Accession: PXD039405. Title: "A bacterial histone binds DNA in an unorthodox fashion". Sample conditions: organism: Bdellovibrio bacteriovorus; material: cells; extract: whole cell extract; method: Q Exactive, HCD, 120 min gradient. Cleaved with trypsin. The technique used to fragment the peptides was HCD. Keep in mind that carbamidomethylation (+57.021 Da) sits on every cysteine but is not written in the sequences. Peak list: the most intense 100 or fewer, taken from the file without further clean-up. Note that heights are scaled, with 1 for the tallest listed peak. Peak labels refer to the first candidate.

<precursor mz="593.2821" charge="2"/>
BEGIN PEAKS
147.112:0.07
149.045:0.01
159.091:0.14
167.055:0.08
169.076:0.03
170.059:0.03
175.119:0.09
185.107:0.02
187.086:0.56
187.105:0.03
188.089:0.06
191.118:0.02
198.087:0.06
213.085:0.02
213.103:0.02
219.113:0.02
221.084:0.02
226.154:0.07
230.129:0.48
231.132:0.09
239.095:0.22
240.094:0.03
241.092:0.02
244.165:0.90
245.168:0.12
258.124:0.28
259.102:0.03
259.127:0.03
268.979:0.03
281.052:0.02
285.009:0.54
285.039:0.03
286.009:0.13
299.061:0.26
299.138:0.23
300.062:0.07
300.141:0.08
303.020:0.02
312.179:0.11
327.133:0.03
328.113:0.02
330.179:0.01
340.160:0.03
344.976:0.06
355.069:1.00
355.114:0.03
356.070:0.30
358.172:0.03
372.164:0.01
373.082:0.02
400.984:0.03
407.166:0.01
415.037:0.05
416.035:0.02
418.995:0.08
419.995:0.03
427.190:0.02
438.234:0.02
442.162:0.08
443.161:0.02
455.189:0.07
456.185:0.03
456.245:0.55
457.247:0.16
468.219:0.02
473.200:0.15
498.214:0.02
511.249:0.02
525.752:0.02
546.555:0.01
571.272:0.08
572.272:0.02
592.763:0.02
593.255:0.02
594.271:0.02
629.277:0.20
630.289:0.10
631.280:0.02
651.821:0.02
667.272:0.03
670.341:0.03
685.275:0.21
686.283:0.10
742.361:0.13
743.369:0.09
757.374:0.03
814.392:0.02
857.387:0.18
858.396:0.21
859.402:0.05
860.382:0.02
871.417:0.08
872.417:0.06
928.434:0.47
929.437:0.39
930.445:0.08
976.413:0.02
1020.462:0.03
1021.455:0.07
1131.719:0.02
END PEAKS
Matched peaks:
- 147.112: y1
- 159.091: imm(W)
- 226.154: y2-H2O
- 230.129: a2
- 231.132: a2 isotope
- 244.165: y2
- 245.168: y2 isotope
- 258.124: b2
- 259.102: int GGGS
- 259.127: b2 isotope
- 328.113: int DPD
- 372.164: b4
- 438.234: y4-H2O
- 456.245: y4
- 457.247: y4 isotope
- 498.214: b6-H2O
- 571.272: y5
- 572.272: y5 isotope
- 670.341: y6
- 757.374: y7
- 814.392: y8
- 871.417: y9
- 872.417: y9 isotope
- 928.434: y10
- 929.437: y10 isotope
- 930.445: y10 2nd isotope
Best candidate: AWGGGSVDPDPK
Confidence in the match: 98%
Elemental formula: C52H76N14O18; Calculated monoisotopic mass: 1184.5462 Da; Precursor mass error: +2.9 ppm; Bonds covered: 9 of 11; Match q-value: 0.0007; Termini: one end was not made by the enzyme